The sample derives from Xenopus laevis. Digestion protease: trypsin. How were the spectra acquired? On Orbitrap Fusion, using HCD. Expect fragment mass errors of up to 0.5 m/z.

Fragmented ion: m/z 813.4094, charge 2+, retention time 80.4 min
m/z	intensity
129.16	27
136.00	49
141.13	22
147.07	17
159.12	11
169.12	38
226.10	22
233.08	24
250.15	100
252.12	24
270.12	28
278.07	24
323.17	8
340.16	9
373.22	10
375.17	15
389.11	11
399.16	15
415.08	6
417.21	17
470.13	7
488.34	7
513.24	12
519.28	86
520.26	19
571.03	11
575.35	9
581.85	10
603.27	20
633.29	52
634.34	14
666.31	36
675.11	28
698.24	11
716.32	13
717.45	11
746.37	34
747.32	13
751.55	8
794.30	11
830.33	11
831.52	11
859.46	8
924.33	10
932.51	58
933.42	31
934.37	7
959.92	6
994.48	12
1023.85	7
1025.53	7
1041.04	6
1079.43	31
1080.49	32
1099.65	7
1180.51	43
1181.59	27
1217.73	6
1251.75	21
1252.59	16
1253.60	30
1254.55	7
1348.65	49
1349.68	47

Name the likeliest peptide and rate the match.
NYPATFWINPQFK
Confidence: 99%

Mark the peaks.
y1 +K at 147.07, y4 +PQF at 519.28, y5 +N at 633.29, y6 +I at 746.37, y7 +W at 932.51, y8 +F at 1079.43, y9 +T at 1180.51, y10 +A at 1251.75, y11 +P at 1348.65, y11^2 at 675.11, b2 +NY at 278.07, b3 +P at 375.17, y9-H2O^2 at 581.85, a2 at 250.15, imm(Y) at 136.00, imm(W) at 159.12, y4 iso1 at 520.26, y5 iso1 at 634.34, y6 iso1 at 747.32, y7 iso1 at 933.42, y9 iso1 at 1181.59, y10 iso1 at 1252.59, y11 iso1 at 1349.68

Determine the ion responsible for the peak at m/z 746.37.
The peak at m/z 746.37 comes from y6, that is, the last 6 residues (INPQFK), charge 1+.